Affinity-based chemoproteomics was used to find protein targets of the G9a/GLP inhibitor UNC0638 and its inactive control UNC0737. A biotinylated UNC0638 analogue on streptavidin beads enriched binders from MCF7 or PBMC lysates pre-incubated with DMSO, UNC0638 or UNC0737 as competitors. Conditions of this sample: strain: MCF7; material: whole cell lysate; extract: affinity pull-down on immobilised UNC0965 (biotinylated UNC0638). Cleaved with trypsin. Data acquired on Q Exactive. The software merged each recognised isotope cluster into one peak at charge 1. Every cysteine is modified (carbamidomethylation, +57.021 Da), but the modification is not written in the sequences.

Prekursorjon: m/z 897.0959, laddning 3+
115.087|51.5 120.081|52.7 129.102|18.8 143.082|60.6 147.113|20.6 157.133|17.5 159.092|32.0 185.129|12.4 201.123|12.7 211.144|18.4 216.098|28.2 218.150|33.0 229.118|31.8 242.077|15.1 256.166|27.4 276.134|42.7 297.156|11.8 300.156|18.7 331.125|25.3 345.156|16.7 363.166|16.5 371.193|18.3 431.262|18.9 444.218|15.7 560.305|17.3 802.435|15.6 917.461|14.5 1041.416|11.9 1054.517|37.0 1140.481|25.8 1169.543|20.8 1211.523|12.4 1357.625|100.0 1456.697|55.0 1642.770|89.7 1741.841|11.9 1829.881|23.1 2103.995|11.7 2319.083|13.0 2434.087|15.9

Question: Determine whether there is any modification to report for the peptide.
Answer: No modifications to list.

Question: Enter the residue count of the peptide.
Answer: Residues: 25.

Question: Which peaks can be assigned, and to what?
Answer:
- 147.113: y1
- 218.150: y2
- 431.262: y4
- 560.305: y5
- 802.435: y7
- 917.461: y8
- 1054.517: y9
- 1169.543: y10
- 1357.625: y12
- 1456.697: y13
- 1642.770: y14
- 1741.841: y15
- 2103.995: y18
- 2319.083: y21
- 143.082: b2
- 256.166: b3
- 371.193: b4
- 129.102: y1-H2O
- 201.123: y2-NH3
- 115.087: a2
- 157.133: AL-CO internal
- 185.129: AL internal
- 216.098: QS internal
- 229.118: LD internal
- 276.134: FQ internal
- 300.156: ALD internal
- 331.125: DSGA internal
- 345.156: FQS-H2O internal
- 363.166: FQS internal
- 120.081: Imm-F
- 159.092: Imm-W

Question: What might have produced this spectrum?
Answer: {"AALDSGAFQSVWVSTDHDEIENVAK": "99%"}

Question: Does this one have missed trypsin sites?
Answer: The peptide contains none.

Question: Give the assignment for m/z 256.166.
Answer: The ion b3 gives the peak at m/z 256.166; it corresponds to the first 3 residues (AAL), charge 1+.